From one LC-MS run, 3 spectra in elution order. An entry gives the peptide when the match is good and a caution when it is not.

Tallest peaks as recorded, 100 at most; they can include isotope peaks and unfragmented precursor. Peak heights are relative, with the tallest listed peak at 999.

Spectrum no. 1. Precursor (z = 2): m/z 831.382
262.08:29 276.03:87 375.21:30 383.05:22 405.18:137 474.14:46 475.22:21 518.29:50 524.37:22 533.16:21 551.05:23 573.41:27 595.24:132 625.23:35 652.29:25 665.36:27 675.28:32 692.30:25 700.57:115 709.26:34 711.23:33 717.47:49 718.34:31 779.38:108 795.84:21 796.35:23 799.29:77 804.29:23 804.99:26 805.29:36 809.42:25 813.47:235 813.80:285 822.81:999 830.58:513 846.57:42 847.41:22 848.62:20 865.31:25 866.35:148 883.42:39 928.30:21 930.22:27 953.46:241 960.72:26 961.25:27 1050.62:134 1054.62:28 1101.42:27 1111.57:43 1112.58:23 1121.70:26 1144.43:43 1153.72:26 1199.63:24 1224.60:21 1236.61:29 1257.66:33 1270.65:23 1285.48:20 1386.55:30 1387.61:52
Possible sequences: {"DFNSSGTSSNFLETR": "99%"}
Annotated peaks:
y2	276.03
y3	405.18
y4	518.29
b5-H2O	533.16
b5	551.05
y5	665.36
b7-NH3	692.30
y13++	700.57
b7	709.26
y6	779.38
b8	796.35
prec-H2O++	822.81
b9-H2O	865.31
y7	866.35
b9	883.42
y8	953.46
y9	1054.62
y10	1111.57
y10 iso1	1112.58
b11	1144.43
b12	1257.66
b13	1386.55

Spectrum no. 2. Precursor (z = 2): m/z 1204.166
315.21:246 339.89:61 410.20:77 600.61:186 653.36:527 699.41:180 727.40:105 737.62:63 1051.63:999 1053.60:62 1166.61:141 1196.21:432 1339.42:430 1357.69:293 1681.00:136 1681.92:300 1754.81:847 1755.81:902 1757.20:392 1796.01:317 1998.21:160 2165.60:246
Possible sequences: {"KVASVEIPTMGAGDLGLDPAAVAPK": "60%"}
Annotated peaks:
y3	315.21
y7	653.36
a7	699.41
b7	727.40
y11	1051.63
y12	1166.61
y18	1681.00
b18	1754.81
b18 iso1	1755.81

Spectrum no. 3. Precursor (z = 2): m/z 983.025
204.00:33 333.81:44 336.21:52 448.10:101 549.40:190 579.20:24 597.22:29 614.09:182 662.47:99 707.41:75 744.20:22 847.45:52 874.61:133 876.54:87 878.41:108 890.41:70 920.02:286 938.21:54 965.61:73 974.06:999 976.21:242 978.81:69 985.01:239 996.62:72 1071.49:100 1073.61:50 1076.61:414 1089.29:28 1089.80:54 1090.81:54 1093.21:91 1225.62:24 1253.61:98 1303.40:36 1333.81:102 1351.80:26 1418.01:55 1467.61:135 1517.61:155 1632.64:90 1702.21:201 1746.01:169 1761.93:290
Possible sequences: {"VSNEALQFTVDVLTLMGK": "90%"}
Annotated peaks:
y2	204.00
y4	448.10
y5	549.40
b6-NH3	597.22
b6	614.09
y6	662.47
y8	876.54
y16++	890.41
prec-H2O++	974.06
b10-H2O	1071.49
y10	1076.61
b10	1089.80
y12-H2O	1333.81
y12	1351.80
b14	1517.61
b16	1761.93

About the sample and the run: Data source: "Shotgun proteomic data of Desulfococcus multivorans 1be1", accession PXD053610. Source species: Desulfococcus multivorans DSM 2059. Proteogenomic study of how Desulfobacteraceae sulfate-reducing bacteria achieve nutritional versatility. Desulfococcus multivorans 1be1 was grown on many single substrates (17 conditions), and whole-cell soluble proteomes from three biological replicates per substrate were profiled by shotgun LC-MS/MS to find substrate-specific and constitutive proteins. Sample conditions: strain: 1be1 (DSM 2059); material: cells; extract: whole-cell lysate, tryptic digest (soluble proteins, shotgun). Digestion was done with trypsin. Recorded on Bruker Daltonics amaZon series. Fragment tolerance: 0.5 m/z.